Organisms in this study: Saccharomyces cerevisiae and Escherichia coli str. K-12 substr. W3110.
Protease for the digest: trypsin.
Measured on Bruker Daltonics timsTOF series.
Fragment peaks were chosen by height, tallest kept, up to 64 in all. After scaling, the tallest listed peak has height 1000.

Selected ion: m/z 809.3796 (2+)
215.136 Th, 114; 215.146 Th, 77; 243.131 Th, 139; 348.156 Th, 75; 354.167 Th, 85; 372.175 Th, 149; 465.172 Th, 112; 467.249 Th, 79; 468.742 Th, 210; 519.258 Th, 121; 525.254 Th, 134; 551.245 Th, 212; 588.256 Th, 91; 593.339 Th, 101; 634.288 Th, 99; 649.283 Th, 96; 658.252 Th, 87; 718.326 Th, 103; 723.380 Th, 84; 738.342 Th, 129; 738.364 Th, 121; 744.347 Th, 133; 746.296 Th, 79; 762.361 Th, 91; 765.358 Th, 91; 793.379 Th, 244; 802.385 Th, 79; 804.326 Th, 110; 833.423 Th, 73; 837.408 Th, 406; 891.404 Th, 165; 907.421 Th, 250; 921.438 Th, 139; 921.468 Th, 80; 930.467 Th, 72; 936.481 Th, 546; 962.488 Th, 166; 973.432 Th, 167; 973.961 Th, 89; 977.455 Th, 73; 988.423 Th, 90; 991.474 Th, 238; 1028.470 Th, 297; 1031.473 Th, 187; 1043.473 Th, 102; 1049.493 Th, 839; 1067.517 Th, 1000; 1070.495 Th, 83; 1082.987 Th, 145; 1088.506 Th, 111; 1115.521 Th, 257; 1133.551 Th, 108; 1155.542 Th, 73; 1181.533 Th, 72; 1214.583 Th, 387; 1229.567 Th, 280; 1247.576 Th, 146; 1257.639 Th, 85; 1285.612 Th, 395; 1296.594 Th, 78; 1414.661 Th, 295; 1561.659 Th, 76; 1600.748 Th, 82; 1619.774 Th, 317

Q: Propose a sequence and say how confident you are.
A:
* VSDHALDVVMFAEAN (near certain, 99%)

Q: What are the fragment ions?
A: y(5) at 551.245, b(7) at 738.342, b(8) +V at 837.408, b(9) +V at 936.481, b(9)++ at 468.742, b(10) +M at 1067.517, b(11) +F at 1214.583, b(12) +A at 1285.612, b(13) +E at 1414.661, b(10)-H2O++ at 525.254, internal FAE at 348.156

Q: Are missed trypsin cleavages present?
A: No missed cleavages.

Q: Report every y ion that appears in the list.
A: y5.

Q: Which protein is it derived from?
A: Uronate isomerase (uxaC, Q8XAI7, Escherichia coli), residues 236 to 250.

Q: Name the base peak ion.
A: mz=1067.517; ion=b(10); description=the first 10 residues (VSDHALDVVM), charge 1+